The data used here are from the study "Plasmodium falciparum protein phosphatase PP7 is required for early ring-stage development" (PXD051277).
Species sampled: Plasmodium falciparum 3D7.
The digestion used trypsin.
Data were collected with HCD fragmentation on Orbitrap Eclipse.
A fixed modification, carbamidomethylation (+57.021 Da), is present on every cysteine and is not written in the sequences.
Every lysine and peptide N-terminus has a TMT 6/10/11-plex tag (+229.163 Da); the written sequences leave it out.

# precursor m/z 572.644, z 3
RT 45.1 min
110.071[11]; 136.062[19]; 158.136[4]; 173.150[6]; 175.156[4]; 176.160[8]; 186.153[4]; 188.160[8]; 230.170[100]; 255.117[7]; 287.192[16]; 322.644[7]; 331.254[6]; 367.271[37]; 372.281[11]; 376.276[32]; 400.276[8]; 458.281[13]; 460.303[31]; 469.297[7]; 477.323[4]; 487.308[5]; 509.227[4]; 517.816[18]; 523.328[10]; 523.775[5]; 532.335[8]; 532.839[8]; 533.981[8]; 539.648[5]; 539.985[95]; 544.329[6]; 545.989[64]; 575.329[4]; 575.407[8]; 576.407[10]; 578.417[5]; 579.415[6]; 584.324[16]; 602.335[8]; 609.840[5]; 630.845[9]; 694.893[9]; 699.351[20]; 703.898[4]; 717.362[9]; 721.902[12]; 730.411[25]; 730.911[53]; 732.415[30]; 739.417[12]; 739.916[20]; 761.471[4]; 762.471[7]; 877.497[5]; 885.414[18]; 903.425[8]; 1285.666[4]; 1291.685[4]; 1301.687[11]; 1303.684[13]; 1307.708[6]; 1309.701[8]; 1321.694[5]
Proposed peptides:
* GIS(ph)DDADKK | confident
Formula: C62[13C]12H126N14[15N]3O26P
Cleavages seen: 7 of 8
Species: Plasmodium falciparum
Observed mass: 1714.910 Da
Order taken from the database: A6-D7
Peak annotations:
230.170  intact tag
287.192  b1
367.271  y2++
372.281  a2
376.276  y1
400.276  b2
460.303  y4++
469.297  b3-H3PO4
517.816  y5++
539.985  prec-H3PO4+++
544.329  ADK internal
575.329  y6++
584.324  b4-H3PO4
609.840  y7-H3PO4++
699.351  b5-H3PO4
885.414  b7-H3PO4